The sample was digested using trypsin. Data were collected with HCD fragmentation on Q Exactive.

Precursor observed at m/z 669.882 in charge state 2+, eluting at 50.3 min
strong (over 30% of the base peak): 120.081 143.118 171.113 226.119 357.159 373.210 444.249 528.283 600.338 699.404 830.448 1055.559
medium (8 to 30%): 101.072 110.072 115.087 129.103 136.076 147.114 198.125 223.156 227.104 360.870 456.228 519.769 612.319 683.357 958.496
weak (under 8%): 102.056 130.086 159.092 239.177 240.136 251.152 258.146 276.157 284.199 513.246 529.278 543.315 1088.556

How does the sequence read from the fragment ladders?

Precursor m/z = 669.882, charge = 2+, neutral mass = 1337.749 Da.

y series (read from the C-terminus; start 19.018, water plus a proton):
y1 147.114: +128.096 = K
y2 276.157: +129.043 = E
y3 373.210: +97.053 = P
y4 444.249: +71.039 = A
y5 543.315: +99.066 = V
y6 600.338: +57.023 = G
y7 699.404: +99.066 = V
y8 830.448: +131.044 = M
y10 1055.559: +225.111 = maybe P + Q; order not shown
Remaining mass between the last y ion and MH+: 283.20 = residues left unassigned

Stepping through the b ions from the N-terminus, beginning from a proton (1.007):
b2 171.113: +170.106 = maybe A + V, or G + L/I; order not shown
b3 284.199: +113.086 = L/I

Reading, N- to C-terminus: [170.106 Da]L[225.111 Da]MVGVAPEK (unresolved stretches are given as masses). Each L may be isoleucine.

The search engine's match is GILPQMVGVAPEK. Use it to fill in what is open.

Gap 170.106 -> GI (170.106)
Gap 225.111 -> PQ (225.111)
The peptide's calculated mass is 1337.738 Da.

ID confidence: 0.99
Ions assigned: 147.114 (y1), 276.157 (y2), 373.210 (y3), 444.249 (y4), 543.315 (y5), 600.338 (y6), 699.404 (y7), 830.448 (y8), 1055.559 (y10), 528.283 (y10²⁺), 171.113 (b2), 284.199 (b3), 129.103 (y1-H2O), 130.086 (y1-NH3), 258.146 (y2-H2O), 519.769 (y10-NH3²⁺), 143.118 (a2), 198.125 (int. PQ-CO), 226.119 (int. PQ), 227.104 (int. PE), 357.159 (int. PQM), 456.228 (int. PQMV), 612.319 (int. PQMVGV), 101.072 (immonium Q), 102.056 (immonium E)